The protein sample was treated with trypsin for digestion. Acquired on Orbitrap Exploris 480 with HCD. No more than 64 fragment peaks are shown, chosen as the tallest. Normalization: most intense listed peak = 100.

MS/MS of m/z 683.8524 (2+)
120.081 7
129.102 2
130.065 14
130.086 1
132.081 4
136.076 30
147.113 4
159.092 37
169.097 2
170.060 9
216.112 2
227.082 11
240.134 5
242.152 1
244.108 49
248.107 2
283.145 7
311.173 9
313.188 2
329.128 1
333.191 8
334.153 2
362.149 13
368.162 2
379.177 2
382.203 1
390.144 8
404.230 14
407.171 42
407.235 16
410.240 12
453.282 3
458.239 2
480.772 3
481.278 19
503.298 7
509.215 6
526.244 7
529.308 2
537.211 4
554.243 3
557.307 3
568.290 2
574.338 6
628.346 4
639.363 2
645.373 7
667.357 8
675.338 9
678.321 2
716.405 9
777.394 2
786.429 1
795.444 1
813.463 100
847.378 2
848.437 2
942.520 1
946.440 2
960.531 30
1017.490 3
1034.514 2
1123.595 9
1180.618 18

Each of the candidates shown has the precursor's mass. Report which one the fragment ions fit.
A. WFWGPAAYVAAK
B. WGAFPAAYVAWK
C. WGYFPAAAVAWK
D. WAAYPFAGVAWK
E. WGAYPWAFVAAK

C
Matched ions (b and y): 3 for A, 8 for B, 17 for C, 6 for D and 4 for E.

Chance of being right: 99%
Interpreted peaks:
813.463 y8
244.108 b2
407.171 b3
159.092 imm. W
136.076 imm. Y
960.531 y9
481.278 int(PAAAVA)
1180.618 y11
407.235 y8++
404.230 y3
410.240 int(PAAAV)
716.405 y7
311.173 int(PAAA)
675.338 precursor-NH3++
1123.595 y10
333.191 y2
503.298 y4
120.081 imm. F
526.244 a4
645.373 y6
574.338 y5
240.134 int(PAA)
628.346 y6-NH3
147.113 y1
480.772 y9++
554.243 b4
557.307 y5-NH3
379.177 a3
313.188 int(AAAV)
129.102 y1-H2O
216.112 a2
169.097 int(PA)
368.162 int(GYF)
1034.514 b10
130.086 y1-NH3
242.152 int(AAV)